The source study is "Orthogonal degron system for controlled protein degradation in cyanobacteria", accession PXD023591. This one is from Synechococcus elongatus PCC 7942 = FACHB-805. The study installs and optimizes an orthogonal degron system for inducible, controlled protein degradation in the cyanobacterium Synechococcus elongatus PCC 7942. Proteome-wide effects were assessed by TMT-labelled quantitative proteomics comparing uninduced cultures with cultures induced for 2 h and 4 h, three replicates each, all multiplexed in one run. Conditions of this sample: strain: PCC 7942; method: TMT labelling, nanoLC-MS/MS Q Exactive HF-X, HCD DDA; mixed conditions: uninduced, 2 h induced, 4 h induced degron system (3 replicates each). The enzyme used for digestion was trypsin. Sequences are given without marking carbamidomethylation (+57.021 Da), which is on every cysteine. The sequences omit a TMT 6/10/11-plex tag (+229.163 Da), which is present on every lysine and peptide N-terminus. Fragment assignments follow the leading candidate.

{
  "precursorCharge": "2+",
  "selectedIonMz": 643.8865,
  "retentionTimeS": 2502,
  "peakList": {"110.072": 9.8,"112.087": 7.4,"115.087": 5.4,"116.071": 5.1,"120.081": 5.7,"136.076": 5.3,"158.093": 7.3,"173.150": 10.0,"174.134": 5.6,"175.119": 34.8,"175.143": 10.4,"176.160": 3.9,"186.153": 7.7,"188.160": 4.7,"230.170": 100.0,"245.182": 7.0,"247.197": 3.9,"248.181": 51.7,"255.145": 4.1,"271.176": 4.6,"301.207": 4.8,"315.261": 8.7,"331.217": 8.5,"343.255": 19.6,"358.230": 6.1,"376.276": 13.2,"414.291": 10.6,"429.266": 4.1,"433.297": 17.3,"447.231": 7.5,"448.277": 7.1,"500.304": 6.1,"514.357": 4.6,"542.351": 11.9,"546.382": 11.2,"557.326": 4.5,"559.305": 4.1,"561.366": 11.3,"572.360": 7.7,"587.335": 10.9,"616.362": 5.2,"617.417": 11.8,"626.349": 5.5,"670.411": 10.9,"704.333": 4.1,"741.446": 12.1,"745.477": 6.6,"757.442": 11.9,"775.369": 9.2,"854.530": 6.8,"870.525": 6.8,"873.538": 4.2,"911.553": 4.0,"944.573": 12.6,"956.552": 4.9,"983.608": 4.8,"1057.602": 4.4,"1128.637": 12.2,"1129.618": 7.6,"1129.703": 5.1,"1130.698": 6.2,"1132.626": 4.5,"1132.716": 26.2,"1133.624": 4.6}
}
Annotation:
112.087: immonium R-NH3
158.093: y1-NH3
175.119: y1
230.170: tag ion
331.217: b1
572.360: b3
757.442: b5
870.525: b6
956.552: y8
983.608: b7
Peptide matches:
#1 TIQQGLLER	0.90
PTMs: only the fixed ones
Formula: C53[13C]4H100N15[15N]O17
Calculated monoisotopic mass: 1285.7557 Da
Intensity explained: 29%
Backbone bonds with an ion: 6 of 8
Order not fixed by the main ion series: I2-Q3, Q4-G5
Probable second peptide in the scan: LAQQALGK (2+), giving y1 376.276, b2 414.291, y2 433.297, b3 542.351, y3 546.382, y4 617.417, b4 670.411, b5 741.446, y5 745.477, b6 854.530, y6 873.538, b7 911.553, y7 944.573